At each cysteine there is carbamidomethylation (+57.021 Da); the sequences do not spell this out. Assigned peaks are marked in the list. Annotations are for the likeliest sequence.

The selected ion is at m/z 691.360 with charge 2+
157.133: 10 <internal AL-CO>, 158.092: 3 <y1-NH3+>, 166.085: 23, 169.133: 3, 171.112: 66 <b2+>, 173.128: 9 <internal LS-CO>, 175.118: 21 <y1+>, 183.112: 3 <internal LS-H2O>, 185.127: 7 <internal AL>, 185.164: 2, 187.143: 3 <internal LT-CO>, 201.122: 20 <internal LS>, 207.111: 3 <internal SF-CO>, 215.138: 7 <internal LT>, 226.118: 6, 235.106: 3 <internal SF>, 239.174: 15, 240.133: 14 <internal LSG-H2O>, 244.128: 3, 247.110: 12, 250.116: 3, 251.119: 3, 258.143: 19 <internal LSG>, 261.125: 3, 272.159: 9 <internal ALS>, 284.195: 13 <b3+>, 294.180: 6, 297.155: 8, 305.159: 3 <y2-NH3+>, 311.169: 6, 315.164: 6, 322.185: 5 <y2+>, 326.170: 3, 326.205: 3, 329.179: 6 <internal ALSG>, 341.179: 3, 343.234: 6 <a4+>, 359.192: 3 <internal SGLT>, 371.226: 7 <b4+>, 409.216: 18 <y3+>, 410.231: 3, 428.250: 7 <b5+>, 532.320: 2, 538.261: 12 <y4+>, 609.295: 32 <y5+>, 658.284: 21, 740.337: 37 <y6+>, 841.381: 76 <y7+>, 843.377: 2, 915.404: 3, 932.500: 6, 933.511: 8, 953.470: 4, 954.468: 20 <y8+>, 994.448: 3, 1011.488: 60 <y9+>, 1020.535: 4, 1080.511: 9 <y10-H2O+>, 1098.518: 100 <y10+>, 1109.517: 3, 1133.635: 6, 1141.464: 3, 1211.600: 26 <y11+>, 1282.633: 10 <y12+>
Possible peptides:
1. VALSGLTMAESFR - near certain, 99%
Modifications: none
Elemental formula: C60H100N16O19S
Explained intensity: 79%
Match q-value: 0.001
Observed mass: 1380.705 Da
Order taken from the database: none

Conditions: Protein digestion was performed with trypsin. Instrument used: Q Exactive.